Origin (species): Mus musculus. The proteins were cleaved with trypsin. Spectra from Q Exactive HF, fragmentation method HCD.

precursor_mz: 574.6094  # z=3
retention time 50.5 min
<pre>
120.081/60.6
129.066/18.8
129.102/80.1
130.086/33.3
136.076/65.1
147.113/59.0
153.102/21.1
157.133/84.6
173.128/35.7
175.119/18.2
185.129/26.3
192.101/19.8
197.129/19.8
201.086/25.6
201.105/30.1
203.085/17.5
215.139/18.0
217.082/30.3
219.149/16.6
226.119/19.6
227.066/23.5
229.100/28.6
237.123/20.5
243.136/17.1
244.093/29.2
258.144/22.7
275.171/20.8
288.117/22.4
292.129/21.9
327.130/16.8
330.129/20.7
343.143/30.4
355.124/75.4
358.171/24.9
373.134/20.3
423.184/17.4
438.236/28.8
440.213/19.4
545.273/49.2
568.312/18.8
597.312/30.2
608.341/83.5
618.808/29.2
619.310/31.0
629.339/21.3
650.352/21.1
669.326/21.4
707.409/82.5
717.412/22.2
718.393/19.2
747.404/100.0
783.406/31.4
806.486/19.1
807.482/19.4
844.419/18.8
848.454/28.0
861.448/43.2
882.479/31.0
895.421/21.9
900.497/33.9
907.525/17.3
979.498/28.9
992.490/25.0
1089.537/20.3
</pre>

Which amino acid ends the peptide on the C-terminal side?
It is lysine (K).

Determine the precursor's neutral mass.
1720.806 Da, from (m/z − 1.00728) × 3.

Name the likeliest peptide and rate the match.
EDQIFPMNPPKYDK
Estimated probability: 99%
Alternative assignments: none in contention

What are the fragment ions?
- 120.08: immonium F
- 129.10: y1-H2O
- 130.09: y1-NH3
- 136.08: immonium Y
- 147.11: y1
- 217.08: a2
- 227.07: b2-H2O
- 343.14: int(PMN)
- 355.12: b3-H2O
- 373.13: b3
- 545.27: y9++
- 618.81: y10++
- 619.31: y10++ isotope
- 650.35: y5
- 747.40: y6
- 844.42: y7-NH3
- 861.45: y7
- 992.49: y8
- 1089.54: y9
Probable second peptide in the scan: NKDPLNETVVGLYQK (3+, m/z 573.31): y2 275.17, b3 358.17, y3 438.24, b5 568.31, y5 608.34, y6 707.41, y8 907.53